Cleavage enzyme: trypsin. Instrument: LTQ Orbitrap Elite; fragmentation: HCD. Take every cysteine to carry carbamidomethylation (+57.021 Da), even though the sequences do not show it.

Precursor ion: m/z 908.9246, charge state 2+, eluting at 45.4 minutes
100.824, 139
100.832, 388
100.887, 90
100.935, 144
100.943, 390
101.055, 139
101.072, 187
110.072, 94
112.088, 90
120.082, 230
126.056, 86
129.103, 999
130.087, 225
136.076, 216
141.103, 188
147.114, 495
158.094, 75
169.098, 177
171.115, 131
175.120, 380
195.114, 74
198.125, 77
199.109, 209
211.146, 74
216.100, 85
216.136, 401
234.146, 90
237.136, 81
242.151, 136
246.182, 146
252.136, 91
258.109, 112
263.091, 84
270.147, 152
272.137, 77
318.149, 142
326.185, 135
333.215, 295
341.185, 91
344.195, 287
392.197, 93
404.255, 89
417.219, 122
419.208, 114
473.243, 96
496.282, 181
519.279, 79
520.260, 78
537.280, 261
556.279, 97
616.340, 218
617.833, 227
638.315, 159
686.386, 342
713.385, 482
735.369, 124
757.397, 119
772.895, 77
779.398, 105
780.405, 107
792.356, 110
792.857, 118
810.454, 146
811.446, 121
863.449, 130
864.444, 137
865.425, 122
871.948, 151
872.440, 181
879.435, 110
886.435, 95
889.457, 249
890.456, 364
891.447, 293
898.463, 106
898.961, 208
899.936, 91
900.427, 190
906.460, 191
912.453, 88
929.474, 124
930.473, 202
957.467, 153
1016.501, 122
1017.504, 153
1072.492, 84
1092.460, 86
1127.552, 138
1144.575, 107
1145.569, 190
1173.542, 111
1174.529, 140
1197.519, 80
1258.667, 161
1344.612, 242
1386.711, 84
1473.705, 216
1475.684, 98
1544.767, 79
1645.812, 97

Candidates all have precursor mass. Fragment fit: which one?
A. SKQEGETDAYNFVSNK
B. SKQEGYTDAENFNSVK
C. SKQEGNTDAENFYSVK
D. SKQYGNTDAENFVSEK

C.

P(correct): 0.99
Annotation:
147.114 y1
246.182 y2
333.215 y3
496.282 y4
757.397 y6
886.435 y7
957.467 y8
1072.492 y9
1173.542 y10
1344.612 y12
216.136 b2
344.195 b3
473.243 b4
129.103 y1-H2O
130.087 y1-NH3
792.356 y14-H2O++
792.857 y14-NH3++
198.125 b2-H2O
199.109 b2-NH3
326.185 b3-H2O
101.072 Q immonium
120.082 F immonium
136.076 Y immonium